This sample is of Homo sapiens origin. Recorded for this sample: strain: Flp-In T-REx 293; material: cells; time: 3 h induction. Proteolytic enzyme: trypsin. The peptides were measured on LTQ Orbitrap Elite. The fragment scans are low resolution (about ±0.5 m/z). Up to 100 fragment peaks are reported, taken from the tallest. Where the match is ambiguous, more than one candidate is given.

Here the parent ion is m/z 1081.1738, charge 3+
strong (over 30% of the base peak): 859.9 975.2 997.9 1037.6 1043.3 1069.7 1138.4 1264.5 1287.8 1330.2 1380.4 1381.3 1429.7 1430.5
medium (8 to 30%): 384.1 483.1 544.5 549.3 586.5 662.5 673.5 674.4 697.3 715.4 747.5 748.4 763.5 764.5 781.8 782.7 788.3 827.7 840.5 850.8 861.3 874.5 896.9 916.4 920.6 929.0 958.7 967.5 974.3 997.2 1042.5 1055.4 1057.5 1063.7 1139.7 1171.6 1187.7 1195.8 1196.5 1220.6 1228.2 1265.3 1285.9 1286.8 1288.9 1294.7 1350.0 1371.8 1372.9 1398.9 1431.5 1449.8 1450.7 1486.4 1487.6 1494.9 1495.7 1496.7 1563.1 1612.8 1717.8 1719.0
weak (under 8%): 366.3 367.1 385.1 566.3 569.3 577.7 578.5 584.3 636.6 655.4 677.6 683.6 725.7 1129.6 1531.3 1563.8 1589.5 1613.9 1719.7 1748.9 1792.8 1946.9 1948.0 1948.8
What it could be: {"DHMVTMHDVLDAQWLYDNHK[+4.0251]DESYLR[+6.0201]": "99%"}
Formula: C135[13C]6H203[2H]4N39O45S2
Precursor error: -0.2 ppm
Bond coverage: 20 of 25
Source protein: H/ACA ribonucleoprotein complex subunit DKC1 (DKC1, O60832)
Location: 258-283
Neutral mass: 3240.500 Da
Peak identities: b3-H2O at 366.3; b3 at 384.1; b3 isotope at 385.1; b4 at 483.1; y4 at 544.5; b5-H2O at 566.3; b5 at 584.3; y9^2 at 586.5; y5-H2O at 655.4; y5 at 673.5; y5 isotope at 674.4; b12^2 at 683.6; b6-H2O at 697.3; b6 at 715.4; y11^2 at 725.7; b13^2 at 747.5; y6 at 788.3; b14^2 at 840.5; b15^2 at 896.9; y7 at 920.6; b8 at 967.5; y25^3 at 1043.3; y8 at 1057.5; y18^2 at 1138.4; y9 at 1171.6; y19^2 at 1195.8; y20^2 at 1264.5; b11 at 1294.7; b22^2 at 1350.0; y22^2 at 1380.4; y23^2 at 1429.7; y11 at 1449.8; y11 isotope at 1450.7; y24^2 at 1495.7; b25^2 at 1531.3; y12 at 1563.1; y25^2 at 1563.8; y13 at 1748.9; b15 at 1792.8; y15 at 1948.0